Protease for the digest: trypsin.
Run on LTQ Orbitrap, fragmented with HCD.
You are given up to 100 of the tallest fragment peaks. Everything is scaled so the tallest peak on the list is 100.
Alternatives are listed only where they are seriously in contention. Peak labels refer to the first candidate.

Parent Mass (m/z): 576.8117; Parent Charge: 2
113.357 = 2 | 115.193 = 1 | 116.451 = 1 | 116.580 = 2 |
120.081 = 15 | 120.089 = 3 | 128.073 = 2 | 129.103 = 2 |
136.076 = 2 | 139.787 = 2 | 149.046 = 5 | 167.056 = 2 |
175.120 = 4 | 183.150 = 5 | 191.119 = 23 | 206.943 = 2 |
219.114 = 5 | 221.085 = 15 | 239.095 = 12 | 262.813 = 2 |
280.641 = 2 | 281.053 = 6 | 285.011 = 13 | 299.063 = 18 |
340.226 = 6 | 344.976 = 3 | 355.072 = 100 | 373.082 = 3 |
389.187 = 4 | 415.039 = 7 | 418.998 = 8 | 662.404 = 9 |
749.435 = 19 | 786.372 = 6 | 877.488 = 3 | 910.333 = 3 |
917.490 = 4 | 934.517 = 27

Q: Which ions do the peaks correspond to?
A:
| m/z | ion |
|---|---|
| 175.12 | y1 |
| 662.40 | y5 |
| 749.44 | y6 |
| 877.49 | y7 |
| 934.52 | y8 |
| 219.11 | b2 |
| 917.49 | y8-NH3 |
| 191.12 | a2 |
| 120.08 | immonium F |

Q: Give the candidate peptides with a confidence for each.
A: AFGQSFNLLR (prob. 0.99)